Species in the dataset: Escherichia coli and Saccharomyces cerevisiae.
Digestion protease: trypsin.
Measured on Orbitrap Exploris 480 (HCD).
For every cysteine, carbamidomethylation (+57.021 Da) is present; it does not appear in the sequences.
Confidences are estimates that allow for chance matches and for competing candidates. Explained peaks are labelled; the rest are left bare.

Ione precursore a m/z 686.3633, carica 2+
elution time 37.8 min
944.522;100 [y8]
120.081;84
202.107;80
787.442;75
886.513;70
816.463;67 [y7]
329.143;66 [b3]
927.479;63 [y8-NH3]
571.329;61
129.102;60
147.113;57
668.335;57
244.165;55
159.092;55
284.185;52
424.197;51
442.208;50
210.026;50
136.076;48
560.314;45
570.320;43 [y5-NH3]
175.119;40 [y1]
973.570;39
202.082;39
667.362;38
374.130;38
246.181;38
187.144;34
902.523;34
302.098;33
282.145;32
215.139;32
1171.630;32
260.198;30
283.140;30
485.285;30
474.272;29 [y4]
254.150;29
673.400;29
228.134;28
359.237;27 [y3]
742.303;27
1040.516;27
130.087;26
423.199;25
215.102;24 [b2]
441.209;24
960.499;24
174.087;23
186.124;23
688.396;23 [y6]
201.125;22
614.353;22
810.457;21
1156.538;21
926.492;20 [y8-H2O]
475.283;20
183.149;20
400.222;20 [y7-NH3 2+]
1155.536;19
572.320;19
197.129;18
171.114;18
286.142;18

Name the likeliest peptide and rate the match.
1) VDNVQQTLDALR	99%

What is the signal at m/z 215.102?
m/z 215.102: b2, the first 2 residues (VD), charge 1+.

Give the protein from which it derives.
Peptidoglycan D,D-transpeptidase MrdA (mrdA, P0AD67, Escherichia coli), residues 95 to 106.

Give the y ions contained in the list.
y1, y3, y4, y6, y7 and y8.